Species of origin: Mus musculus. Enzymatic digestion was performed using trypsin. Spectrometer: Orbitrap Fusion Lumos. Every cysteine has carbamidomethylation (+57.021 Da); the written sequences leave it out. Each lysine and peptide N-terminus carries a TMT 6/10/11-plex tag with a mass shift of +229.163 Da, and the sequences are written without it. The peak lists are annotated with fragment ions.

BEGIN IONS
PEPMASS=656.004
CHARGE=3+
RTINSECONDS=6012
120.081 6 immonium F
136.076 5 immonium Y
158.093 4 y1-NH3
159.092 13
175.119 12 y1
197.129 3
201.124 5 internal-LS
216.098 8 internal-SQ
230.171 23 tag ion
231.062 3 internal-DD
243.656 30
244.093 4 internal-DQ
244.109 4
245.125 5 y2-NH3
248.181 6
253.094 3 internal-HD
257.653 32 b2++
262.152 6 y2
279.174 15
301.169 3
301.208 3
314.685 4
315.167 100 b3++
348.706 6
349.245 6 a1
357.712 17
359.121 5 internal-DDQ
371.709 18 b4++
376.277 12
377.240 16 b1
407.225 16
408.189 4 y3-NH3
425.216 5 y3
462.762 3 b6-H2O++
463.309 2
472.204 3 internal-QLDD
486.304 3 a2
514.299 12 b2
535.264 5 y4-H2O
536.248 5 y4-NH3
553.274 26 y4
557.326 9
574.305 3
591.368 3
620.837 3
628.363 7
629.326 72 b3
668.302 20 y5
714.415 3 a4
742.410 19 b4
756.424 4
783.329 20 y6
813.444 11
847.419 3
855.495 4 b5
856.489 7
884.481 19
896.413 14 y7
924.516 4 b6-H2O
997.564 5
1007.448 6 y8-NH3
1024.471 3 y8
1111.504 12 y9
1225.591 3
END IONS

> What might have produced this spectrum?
{"FHDLLSQLDDQYSR": "very high"}

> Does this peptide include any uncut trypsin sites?
Zero.

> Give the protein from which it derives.
Signal transducer and activator of transcription 1 (Stat1, P42225), residues 57 to 70.

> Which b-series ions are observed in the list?
b1, b2, b3, b4 and b5.